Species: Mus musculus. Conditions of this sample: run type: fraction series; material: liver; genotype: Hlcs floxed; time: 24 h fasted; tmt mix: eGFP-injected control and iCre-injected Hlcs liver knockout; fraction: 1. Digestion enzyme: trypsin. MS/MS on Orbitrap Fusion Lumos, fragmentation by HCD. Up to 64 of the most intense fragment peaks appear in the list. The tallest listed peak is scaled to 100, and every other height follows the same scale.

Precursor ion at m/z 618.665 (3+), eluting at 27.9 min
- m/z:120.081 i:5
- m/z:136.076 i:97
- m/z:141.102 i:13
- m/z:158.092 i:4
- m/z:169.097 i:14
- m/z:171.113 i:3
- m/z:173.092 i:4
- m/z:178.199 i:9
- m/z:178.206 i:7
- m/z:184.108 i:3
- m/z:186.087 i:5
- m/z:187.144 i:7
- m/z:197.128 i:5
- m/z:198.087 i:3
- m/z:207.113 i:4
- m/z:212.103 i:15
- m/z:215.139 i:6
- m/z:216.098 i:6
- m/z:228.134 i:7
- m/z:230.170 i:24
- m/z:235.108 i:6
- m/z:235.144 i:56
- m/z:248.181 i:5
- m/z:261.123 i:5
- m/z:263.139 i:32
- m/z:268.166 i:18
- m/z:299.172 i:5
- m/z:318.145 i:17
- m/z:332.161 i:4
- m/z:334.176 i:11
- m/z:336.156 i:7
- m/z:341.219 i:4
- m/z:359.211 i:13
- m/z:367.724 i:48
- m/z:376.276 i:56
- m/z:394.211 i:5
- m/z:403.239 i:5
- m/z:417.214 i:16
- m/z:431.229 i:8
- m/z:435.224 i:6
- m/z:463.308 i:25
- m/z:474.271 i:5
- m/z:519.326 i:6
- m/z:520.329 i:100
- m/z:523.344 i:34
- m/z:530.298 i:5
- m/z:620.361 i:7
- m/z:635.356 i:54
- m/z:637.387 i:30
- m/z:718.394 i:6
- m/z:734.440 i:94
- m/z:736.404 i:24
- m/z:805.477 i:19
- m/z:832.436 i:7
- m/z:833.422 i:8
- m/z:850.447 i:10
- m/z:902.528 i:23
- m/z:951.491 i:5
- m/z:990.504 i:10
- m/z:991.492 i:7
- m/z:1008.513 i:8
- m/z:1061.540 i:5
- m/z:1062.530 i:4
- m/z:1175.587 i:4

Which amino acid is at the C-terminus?
K = lysine.

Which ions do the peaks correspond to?
136.076 = Y immonium; 158.092 = internal NA-CO; 173.092 = internal AT; 186.087 = internal NA; 187.144 = internal TI-CO; 197.128 = internal TI-H2O; 198.087 = internal TN-H2O; 207.113 = internal YA-CO; 215.139 = internal TI; 216.098 = internal TN; 228.134 = internal LN; 230.170 = cleaved tag; 235.108 = internal YA; 235.144 = a2; 263.139 = b2; 299.172 = internal LNA; 318.145 = internal YAT-H2O; 334.176 = b3; 336.156 = internal YAT; 341.219 = internal ILN; 376.276 = y1; 417.214 = b4-H2O; 435.224 = b4; 463.308 = y2; 520.329 = y3; 530.298 = b5-H2O; 635.356 = y4; 718.394 = y5-H2O; 736.404 = y5; 832.436 = y6-H2O; 833.422 = y6-NH3; 850.447 = y6; 951.491 = y7; 990.504 = y8-H2O; 991.492 = y8-NH3; 1008.513 = y8; 1061.540 = y9-H2O; 1062.530 = y9-NH3; 1175.587 = y10-H2O

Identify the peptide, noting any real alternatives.
- VYATILNAGTNTDGSK(+229.16), 99%

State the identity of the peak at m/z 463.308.
The peak at m/z 463.308 comes from y2, that is, the last 2 residues (SK), charge 1+.